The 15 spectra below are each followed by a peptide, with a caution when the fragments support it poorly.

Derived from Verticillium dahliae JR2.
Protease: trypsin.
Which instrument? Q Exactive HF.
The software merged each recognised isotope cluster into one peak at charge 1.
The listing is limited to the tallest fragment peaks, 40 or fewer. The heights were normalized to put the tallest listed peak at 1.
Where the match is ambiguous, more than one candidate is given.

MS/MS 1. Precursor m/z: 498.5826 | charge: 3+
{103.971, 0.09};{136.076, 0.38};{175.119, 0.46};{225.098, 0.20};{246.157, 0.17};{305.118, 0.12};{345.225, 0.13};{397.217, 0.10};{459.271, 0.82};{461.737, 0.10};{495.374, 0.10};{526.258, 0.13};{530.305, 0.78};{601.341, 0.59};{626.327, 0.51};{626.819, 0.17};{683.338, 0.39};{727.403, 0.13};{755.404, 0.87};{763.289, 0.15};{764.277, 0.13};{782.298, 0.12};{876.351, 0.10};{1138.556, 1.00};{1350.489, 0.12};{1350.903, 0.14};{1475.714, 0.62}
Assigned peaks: 175.119 is y1 +R, 246.157 is y2 +A, 345.225 is y3 +V, 459.271 is y4 +N, 530.305 is y5 +A, 601.341 is y6 +A, 461.737 is y9^2 +E[Cation:Na]GL, 526.258 is y10^2 +E, 1138.556 is y11 +S, 626.327 is y12^2 +L, 683.338 is y13^2 +N, 225.098 is b2-H2O, 763.289 is b7-NH3
Peptide call: QNLSEEGLAANVAR plus a sodium ion in place of a proton (+21.982 Da), site not determined, probability 0.90

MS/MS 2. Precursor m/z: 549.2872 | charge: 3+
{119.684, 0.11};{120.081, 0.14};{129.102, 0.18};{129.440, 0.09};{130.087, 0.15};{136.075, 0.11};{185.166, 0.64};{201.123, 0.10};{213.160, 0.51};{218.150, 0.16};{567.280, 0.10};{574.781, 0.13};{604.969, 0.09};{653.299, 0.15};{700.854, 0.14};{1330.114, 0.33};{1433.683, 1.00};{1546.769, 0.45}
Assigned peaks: 218.150 is y2 +AK, 574.781 is y11^2, 1433.683 is y14 +AVD, 1546.769 is y15 +L, 213.160 is b2 +VL, 129.102 is y1-H2O, 130.087 is y1-NH3, 201.123 is y2-NH3, 185.166 is a2
Peptide call: VLAVDLLNPSPAAEAK with a calcium ion in place of two protons (+37.947 Da) (unlocalised), probability 0.40

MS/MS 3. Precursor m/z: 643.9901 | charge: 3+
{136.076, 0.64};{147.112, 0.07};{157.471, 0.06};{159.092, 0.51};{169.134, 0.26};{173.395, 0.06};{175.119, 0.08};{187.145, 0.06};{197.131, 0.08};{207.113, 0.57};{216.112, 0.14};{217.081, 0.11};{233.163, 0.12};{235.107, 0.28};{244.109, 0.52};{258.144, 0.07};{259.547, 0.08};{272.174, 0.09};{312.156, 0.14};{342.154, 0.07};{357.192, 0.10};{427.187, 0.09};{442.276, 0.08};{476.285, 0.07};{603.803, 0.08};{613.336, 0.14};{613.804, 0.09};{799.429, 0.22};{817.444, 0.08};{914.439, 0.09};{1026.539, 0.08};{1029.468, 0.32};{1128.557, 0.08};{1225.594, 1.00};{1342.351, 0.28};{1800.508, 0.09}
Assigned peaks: 175.119 is y1 +R, 476.285 is y4 +SIT, 613.336 is y5 +H, 799.429 is y6 +W, 914.439 is y7 +D, 1029.468 is y8 +D, 1128.557 is y9 +V, 1225.594 is y10 +P, 235.107 is b2 +AY, 207.113 is a2, 216.112 is internal GW-CO, 244.109 is internal GW, 312.156 is internal PVD, 357.192 is internal IGW, 136.076 is Y immonium, 159.092 is W immonium
Peptide call: AYIGWLPVDDWHSITR selected as M+1, probability 0.90
Mods: none
Backbone bonds with an ion: 9 of 15

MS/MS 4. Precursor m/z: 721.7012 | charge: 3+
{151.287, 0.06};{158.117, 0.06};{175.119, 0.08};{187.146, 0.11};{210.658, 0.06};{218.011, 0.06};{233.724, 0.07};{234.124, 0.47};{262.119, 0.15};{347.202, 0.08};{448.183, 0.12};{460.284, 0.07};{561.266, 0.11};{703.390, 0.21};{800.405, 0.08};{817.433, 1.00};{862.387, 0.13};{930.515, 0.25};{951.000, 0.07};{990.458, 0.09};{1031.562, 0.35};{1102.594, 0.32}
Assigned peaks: 175.119 is y1 +R, 347.202 is y3 +AT, 460.284 is y4 +L, 703.390 is y6 +GW, 817.433 is y7 +N, 930.515 is y8 +L, 1031.562 is y9 +T, 1102.594 is y10 +A, 262.119 is b2 +[Carbamidomethyl]-GF, 448.183 is b4 +AD, 561.266 is b5 +L, 862.387 is b8 +VSD, 990.458 is b10 +AG, 800.405 is y7-NH3, 234.124 is a2
Peptide call: [Carbamidomethyl]-GFADLVSDAGAATLNGWLATR, probability 0.70

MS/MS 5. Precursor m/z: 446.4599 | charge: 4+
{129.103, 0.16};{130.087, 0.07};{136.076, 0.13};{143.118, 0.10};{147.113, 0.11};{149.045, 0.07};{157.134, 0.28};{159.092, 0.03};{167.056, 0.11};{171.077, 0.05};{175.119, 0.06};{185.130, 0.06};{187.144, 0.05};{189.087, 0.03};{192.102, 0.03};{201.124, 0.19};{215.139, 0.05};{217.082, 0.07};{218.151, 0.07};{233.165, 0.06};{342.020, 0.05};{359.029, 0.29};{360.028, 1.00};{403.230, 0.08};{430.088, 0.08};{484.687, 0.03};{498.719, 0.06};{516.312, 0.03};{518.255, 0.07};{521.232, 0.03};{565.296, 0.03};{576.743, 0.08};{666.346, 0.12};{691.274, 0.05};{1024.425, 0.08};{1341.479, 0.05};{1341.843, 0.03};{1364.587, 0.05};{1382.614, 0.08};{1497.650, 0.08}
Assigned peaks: 147.113 is y1 +K, 218.151 is y2 +A, 403.230 is y4 +AN, 518.255 is y5 +D, 1382.614 is y13, 1497.650 is y14 +D, 185.130 is b2 +AI, 1024.425 is b10, 129.103 is y1-H2O, 130.087 is y1-NH3, 201.124 is y2-NH3, 157.134 is a2
Peptide call: AITDAASVQEQLDANAK plus a calcium ion in place of two protons (+37.947 Da), site not determined, probability 0.90

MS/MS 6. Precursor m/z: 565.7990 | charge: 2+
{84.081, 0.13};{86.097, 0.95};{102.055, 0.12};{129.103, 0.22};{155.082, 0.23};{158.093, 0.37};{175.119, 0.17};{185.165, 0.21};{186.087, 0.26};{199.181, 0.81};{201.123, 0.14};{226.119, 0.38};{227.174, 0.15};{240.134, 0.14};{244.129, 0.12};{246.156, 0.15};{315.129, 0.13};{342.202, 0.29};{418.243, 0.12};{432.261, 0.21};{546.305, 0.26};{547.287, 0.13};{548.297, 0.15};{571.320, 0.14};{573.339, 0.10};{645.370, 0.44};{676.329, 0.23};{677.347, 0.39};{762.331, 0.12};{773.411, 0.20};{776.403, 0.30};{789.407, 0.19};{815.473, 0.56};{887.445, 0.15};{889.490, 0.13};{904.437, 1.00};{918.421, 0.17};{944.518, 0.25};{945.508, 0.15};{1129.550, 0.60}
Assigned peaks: 175.119 is y1 +R, 246.156 is y2 +A, 418.243 is y4 +AT, 546.305 is y5 +Q, 645.370 is y6 +V, 815.473 is y8 +GL, 944.518 is y9 +E, 186.087 is b2 +NA, 315.129 is b3 +E, 158.093 is a2, 226.119 is internal ATA-H2O, 244.129 is internal ATA, 86.097 is L/I immonium, 102.055 is E immonium
Peptide call: NAEGLVQATAR selected as M+1, probability 0.90
Mods: none
Backbone bonds with an ion: 7 of 10

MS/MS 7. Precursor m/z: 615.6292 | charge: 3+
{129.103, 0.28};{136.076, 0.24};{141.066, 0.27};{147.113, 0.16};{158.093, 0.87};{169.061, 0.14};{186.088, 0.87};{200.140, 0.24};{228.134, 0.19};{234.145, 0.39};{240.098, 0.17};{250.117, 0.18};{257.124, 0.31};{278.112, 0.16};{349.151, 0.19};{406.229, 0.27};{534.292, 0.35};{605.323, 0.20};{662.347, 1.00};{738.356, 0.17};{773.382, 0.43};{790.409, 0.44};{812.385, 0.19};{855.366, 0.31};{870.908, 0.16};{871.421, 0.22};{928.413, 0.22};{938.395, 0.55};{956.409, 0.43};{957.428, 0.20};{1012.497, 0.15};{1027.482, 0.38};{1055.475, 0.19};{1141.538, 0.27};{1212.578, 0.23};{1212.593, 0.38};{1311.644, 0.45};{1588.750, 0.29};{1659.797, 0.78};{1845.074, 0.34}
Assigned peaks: 147.113 is y1 +K, 234.145 is y2 +S, 406.229 is y4 +TA, 534.292 is y6 +GA, 605.323 is y7 +A, 662.347 is y8 +G, 790.409 is y9 +Q, 1141.538 is y12 +E[Cation:Na]TV, 1212.578 is y13 +A, 1311.644 is y14 +V, 1588.750 is y16 +NY, 1659.797 is y17 +A, 186.088 is b2 +NA, 257.124 is b3 +A, 855.366 is b8, 956.409 is b9 +T, 1055.475 is b10 +V, 129.103 is y1-H2O, 773.382 is y9-NH3, 169.061 is b2-NH3, 240.098 is b3-NH3, 938.395 is b9-H2O, 158.093 is a2, 928.413 is a9, 1027.482 is a10, 200.140 is internal VQ-CO, 228.134 is internal VQ, 250.117 is internal NY-CO, 278.112 is internal NY, 349.151 is internal ANY, 136.076 is Y immonium
Peptide call: NAANYVAETVQGAGATASK with a sodium ion in place of a proton (+21.982 Da); the site is not settled, probability 0.90

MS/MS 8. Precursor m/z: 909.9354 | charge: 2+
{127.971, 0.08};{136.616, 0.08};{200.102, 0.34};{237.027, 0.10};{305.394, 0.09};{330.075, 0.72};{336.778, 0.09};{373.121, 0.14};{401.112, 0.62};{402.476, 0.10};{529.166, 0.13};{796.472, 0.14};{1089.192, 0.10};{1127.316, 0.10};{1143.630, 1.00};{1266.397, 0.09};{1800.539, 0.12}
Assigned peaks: 1143.630 is y10, 330.075 is b3 +C[Pyro-carbamidomethyl]DA, 401.112 is b4 +A, 529.166 is b5 +Q, 200.102 is internal AQ
Peptide call: C[Pyro-carbamidomethyl]DAAQFPPFELVLNSK, probability 0.40

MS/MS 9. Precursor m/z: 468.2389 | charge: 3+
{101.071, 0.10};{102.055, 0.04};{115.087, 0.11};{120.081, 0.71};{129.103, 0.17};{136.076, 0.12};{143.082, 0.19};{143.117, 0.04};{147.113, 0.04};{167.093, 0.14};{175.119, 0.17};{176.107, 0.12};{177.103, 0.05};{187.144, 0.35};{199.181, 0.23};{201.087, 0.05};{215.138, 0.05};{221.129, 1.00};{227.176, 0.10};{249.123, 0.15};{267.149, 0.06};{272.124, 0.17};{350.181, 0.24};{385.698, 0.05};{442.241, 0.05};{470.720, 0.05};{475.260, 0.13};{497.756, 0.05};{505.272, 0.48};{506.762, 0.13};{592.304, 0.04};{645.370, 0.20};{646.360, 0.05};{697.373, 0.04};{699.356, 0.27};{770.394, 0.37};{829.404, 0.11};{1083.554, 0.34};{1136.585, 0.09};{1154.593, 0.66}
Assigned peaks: 175.119 is y1 +R, 505.272 is y5, 699.356 is y6 +H[Carbamidomethyl], 350.181 is y6^2, 770.394 is y7 +A, 385.698 is y7^2, 442.241 is y8^2 +I, 506.762 is y9^2 +E, 1083.554 is y10 +A, 1154.593 is y11 +A, 249.123 is b2 +TF, 497.756 is y9-H2O^2, 1136.585 is y11-H2O, 221.129 is a2, 115.087 is internal AA-CO, 143.082 is internal AA, 201.087 is internal AE, 272.124 is internal AAE, 102.055 is E immonium, 120.081 is F immonium
Peptide call: TFAAEIAH[Carbamidomethyl]GVSSR, probability 0.75

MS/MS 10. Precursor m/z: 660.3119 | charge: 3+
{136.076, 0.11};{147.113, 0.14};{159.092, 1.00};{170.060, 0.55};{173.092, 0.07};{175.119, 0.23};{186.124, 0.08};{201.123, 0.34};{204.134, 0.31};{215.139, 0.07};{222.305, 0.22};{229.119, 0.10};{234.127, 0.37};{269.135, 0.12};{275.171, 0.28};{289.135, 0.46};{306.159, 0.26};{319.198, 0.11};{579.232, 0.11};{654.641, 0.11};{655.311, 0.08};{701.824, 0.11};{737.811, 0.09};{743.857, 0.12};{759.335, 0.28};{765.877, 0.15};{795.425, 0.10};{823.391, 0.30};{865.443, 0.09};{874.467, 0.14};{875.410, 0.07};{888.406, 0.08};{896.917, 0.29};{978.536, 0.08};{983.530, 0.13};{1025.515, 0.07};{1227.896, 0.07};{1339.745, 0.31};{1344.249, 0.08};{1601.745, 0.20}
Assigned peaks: 147.113 is y1 +K, 204.134 is y2 +G, 275.171 is y3 +A, 765.877 is y14^2, 823.391 is y15^2 +D, 896.917 is y16^2 +F, 186.124 is y2-H2O, 888.406 is y16-NH3^2, 306.159 is a2, 654.641 is parent-NH3^3, 136.076 is Y immonium, 159.092 is W immonium
Peptide call: WFDTIVNQDIYTAVAGK plus a calcium ion in place of two protons (+37.947 Da), site not determined, probability 0.40

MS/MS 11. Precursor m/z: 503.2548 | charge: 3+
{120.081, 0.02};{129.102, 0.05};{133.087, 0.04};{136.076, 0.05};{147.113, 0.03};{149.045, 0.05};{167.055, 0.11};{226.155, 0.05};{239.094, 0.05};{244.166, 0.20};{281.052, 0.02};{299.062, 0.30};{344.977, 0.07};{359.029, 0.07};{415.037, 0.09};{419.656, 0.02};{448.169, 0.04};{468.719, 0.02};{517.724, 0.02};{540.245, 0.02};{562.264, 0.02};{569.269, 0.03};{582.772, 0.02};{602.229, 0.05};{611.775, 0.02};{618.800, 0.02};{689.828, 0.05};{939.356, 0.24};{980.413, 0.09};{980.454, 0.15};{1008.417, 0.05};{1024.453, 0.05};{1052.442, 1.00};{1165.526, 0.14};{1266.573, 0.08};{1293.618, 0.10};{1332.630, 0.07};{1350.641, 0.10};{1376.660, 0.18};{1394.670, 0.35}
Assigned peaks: 147.113 is y1 +K, 244.166 is y2 +P, 1293.618 is y10, 1394.670 is y11 +T, 1052.442 is b8, 1165.526 is b9 +I, 129.102 is y1-H2O, 226.155 is y2-H2O, 1376.660 is y11-H2O, 1024.453 is a8, 120.081 is F immonium, 136.076 is Y immonium
Peptide call: ITFNLFYDIVPK and a calcium ion in place of two protons (+37.947 Da), position not fixed by the fragments, probability 0.90

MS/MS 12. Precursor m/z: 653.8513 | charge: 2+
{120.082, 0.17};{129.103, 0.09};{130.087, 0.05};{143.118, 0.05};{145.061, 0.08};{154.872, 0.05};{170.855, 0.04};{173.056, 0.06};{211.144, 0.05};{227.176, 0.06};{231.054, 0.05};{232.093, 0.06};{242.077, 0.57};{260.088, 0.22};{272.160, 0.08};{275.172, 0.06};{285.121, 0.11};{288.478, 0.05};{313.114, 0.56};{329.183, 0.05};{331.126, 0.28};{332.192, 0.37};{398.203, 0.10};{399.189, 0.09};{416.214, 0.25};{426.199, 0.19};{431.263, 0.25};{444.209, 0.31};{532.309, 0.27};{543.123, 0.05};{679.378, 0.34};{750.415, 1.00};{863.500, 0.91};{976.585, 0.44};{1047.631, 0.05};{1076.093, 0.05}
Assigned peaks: 275.172 is y2 +QK, 332.192 is y3 +G, 431.263 is y4 +V, 532.309 is y5 +T, 679.378 is y6 +F, 750.415 is y7 +A, 863.500 is y8 +I, 976.585 is y9 +L, 1047.631 is y10 +A, 173.056 is b2 +N[Deamidated]G, 260.088 is b3 +S, 331.126 is b4 +A, 444.209 is b5 +L, 129.103 is y1-H2O, 130.087 is y1-NH3, 242.077 is b3-H2O, 313.114 is b4-H2O, 426.199 is b5-H2O, 145.061 is a2, 232.093 is a3, 416.214 is a5, 227.176 is internal LI, 272.160 is internal SAL, 329.183 is internal GSAL, 120.082 is F immonium
Peptide call: N[Deamidated]GSALIAFTVGQK, probability 0.99
Mods: deamidation on N1
Backbone bonds with an ion: 10 of 12

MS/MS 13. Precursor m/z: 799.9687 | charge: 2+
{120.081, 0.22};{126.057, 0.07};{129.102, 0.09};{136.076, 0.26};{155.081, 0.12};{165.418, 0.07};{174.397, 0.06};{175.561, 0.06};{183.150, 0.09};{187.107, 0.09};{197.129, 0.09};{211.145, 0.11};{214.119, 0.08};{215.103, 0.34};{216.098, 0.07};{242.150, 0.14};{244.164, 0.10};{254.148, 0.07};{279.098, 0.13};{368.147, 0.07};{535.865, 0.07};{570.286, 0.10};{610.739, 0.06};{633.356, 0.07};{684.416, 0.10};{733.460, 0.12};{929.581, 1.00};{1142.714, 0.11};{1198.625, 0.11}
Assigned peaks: 733.460 is y7, 929.581 is y9 +PV, 215.103 is b2 +DV, 570.286 is b5 +LQN, 129.102 is y1-H2O, 187.107 is a2, 197.129 is internal VP, 214.119 is internal NV, 242.150 is internal LQ, 120.081 is F immonium
Peptide call: DVLQNVPVIGGLFVK selected as M+1, probability 0.90
Mods: none
Backbone bonds with an ion: 4 of 14

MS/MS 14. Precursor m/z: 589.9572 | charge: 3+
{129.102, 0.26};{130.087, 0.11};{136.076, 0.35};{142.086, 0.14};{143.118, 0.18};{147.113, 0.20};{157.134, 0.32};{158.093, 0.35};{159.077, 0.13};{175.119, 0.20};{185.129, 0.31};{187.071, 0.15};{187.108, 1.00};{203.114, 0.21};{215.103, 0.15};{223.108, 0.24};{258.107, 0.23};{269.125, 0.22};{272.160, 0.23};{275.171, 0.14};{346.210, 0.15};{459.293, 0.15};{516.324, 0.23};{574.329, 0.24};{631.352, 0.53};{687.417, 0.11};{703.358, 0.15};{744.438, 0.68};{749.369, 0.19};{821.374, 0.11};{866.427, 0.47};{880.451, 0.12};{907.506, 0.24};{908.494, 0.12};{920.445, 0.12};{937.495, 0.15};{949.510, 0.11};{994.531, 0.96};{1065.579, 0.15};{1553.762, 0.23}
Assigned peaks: 147.113 is y1 +K, 346.210 is y3 +QA, 459.293 is y4 +L, 1553.762 is y13, 215.103 is b2 +DV, 129.102 is y1-H2O, 130.087 is y1-NH3, 187.108 is a2, 258.107 is internal DAA, 136.076 is Y immonium
Peptide call: DVDAAYM[Oxidation]NKVE[Carbamidomethyl]LQAK, probability 0.15; DVDAAYM[Oxidation]NK[Carbamidomethyl]VELQAK, probability 0.15; DVD[Carbamidomethyl]AAYM[Oxidation]NKVELQAK, probability 0.05

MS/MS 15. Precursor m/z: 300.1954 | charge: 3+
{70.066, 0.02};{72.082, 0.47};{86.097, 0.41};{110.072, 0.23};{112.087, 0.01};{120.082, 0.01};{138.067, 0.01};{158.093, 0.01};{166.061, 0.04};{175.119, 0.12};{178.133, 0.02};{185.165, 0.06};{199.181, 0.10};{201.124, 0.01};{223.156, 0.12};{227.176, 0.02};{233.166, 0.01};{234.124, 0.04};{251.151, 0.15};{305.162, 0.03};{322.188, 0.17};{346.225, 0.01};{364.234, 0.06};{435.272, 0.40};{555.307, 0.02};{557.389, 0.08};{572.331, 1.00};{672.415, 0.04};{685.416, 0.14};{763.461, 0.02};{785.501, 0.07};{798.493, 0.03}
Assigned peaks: 175.119 is y1 +R, 322.188 is y2 +F, 435.272 is y3 +I, 572.331 is y4 +H, 685.416 is y5 +L, 798.493 is y6 +L, 158.093 is y1-NH3, 305.162 is y2-NH3, 555.307 is y4-NH3, 185.165 is a2, 199.181 is internal LL-CO, 223.156 is internal LH-CO, 227.176 is internal LL, 251.151 is internal LH, 364.234 is internal LLH, 72.082 is V immonium, 86.097 is L/I immonium, 110.072 is H immonium, 112.087 is R-NH3 immonium, 120.082 is F immonium
Peptide call: VLLHIFR selected as M+1, probability 0.99
Mods: none
Backbone bonds with an ion: 6 of 6